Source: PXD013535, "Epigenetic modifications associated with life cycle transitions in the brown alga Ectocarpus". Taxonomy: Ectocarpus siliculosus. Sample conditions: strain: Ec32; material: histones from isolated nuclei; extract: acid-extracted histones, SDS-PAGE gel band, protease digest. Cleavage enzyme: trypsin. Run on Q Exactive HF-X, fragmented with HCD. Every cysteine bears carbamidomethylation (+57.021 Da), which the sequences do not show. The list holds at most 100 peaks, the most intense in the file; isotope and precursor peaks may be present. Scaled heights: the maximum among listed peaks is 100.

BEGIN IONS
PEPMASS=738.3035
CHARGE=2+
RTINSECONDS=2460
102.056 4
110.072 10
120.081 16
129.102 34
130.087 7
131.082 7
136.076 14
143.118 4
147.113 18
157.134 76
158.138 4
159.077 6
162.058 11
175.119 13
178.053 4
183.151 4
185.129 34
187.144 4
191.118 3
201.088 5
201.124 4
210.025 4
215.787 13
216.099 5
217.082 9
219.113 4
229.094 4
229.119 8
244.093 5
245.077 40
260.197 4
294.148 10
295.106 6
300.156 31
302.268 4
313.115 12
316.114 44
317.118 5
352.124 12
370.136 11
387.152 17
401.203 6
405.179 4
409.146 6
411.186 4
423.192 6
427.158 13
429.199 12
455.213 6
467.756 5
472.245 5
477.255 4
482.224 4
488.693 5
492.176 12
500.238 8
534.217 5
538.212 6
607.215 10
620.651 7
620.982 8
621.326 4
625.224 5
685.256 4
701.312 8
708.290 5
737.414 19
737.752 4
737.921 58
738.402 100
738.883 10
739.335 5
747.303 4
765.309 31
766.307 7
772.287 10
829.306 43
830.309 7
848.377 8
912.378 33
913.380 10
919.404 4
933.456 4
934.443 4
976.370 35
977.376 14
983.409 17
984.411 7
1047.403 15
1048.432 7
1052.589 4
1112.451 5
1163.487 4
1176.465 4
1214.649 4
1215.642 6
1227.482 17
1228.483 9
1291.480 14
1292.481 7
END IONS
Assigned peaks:
147.11,y1 +K
294.15,y2 +M[+15.9949]
423.19,y3 +E
538.21,y4 +D
685.26,y5 +M[+15.9949]
772.29,y6 +S
829.31,y7 +G
976.37,y8 +F
488.69,y8²⁺
1047.40,y9 +A
1176.47,y10 +E
1291.48,y11 +D
185.13,b2 +AI
300.16,b3 +D
429.20,b4 +E
500.24,b5 +A
129.10,y1-H2O
130.09,y1-NH3
405.18,y3-H2O
708.29,y6-CH4SO
765.31,y7-CH4SO
912.38,y8-CH4SO
983.41,y9-CH4SO
1112.45,y10-CH4SO
1227.48,y11-CH4SO
411.19,b4-H2O
482.22,b5-H2O
157.13,a2
401.20,a4
316.11,internal DEA
102.06,immonium E
120.08,immonium F
158.14,a2 13C
317.12,internal DEA 13C
766.31,y7-CH4SO 13C
830.31,y7 13C
913.38,y8-CH4SO 13C
977.38,y8 13C
984.41,y9-CH4SO 13C
1228.48,y11-CH4SO 13C
1292.48,y11 13C
Candidate sequences:
  AIDEAFGSM[+15.9949]DEM[+15.9949]K (prob. 0.99)
Modifications: oxidation on M9 and oxidation on M12
Formula: C60H94N14O25S2
Bond coverage: 11 of 12
From protein: Superoxide dismutase [Fe] (MSD, D7G8P0)
Location: 186-198
Species: Ectocarpus siliculosus
Residues the ladder does not order: A1-I2